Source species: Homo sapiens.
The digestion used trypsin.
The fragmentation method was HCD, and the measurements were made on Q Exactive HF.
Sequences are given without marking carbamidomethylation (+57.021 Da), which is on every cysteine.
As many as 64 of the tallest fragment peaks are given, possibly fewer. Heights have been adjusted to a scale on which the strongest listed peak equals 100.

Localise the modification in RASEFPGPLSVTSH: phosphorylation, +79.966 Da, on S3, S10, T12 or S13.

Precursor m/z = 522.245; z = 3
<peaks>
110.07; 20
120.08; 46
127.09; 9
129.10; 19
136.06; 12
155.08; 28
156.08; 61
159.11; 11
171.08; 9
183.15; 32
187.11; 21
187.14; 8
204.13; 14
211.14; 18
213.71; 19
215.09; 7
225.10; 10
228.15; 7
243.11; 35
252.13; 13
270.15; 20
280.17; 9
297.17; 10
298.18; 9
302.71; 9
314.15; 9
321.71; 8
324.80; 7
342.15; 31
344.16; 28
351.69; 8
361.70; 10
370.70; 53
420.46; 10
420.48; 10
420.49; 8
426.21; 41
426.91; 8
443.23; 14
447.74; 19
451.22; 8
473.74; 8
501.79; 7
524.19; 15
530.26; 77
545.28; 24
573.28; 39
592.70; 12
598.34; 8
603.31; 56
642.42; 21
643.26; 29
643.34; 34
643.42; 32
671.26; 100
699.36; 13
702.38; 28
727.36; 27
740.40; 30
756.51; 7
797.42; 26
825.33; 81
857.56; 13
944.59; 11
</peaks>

S3 is the modified position, so the peptide reads RAS(ph)EFPGPLSVTSH. The modification must be on S3, not on S10, to fit y5 at 530.26, b5 at 671.26 and b7 at 825.33. y5 at 530.26, b5 at 671.26 and b7 at 825.33 can be explained by S3 but not by T12. S3, not S13, is consistent with y5 at 530.26, b5 at 671.26 and b7 at 825.33.

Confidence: near certain
Fragment ions:
* 110.07 = imm(H)
* 120.08 = imm(F)
* 127.09 = internal PG-CO
* 155.08 = internal PG
* 156.08 = y1
* 159.11 = internal SV-CO
* 183.15 = internal PL-CO
* 187.11 = internal SV
* 211.14 = internal PL
* 225.10 = y2-H2O
* 228.15 = b2
* 243.11 = y2
* 252.13 = internal PGP
* 280.17 = internal PLS-H2O
* 297.17 = b3-H3PO4
* 298.18 = internal PLS
* 344.16 = y3
* 361.70 = y7-H2O(2+)
* 370.70 = y7(2+)
* 426.21 = b4-H3PO4
* 443.23 = y4
* 447.74 = y9(2+)
* 524.19 = b4
* 530.26 = y5
* 573.28 = b5-H3PO4
* 643.26 = a5
* 643.34 = y6
* 671.26 = b5
* 727.36 = b7-H3PO4
* 740.40 = y7
* 797.42 = y8
* 825.33 = b7